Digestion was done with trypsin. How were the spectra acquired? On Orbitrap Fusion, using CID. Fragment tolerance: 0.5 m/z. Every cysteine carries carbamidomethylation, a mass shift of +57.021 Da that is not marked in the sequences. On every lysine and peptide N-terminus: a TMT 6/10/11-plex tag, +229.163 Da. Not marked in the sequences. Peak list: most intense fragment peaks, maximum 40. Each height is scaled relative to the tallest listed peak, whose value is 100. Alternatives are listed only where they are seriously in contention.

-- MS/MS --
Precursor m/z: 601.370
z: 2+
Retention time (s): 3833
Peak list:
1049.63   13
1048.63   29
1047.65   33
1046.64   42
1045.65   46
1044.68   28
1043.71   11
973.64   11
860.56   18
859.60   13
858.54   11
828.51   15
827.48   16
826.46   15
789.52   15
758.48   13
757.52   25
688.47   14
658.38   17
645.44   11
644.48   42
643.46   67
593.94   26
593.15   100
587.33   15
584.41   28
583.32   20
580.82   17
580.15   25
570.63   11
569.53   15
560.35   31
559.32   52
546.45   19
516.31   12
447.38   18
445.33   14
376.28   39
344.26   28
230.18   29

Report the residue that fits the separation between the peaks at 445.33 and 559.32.
Observed 113.99, residue mass 114.04, matched to asparagine (N).

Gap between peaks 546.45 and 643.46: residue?
Between the peaks lies a gap of 97.01, matching proline (P), for which the residue mass is 97.05.

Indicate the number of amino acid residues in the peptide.
The peptide is 7 residues long.

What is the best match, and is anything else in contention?
NTNPGIK
Match confidence: very strong
Alternatives: none

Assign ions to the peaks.
344.26,b1
376.28,y1
445.33,b2
546.45,y3
559.32,b3
643.46,y4
757.52,y5
758.48,y5 iso1
826.46,b6
858.54,y6

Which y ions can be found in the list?
y1, y3, y4, y5 and y6.

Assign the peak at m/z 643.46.
For m/z 643.46, the assignment is y4: the last 4 residues (PGIK), charge 1+.

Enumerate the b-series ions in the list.
b1, b2, b3 and b6.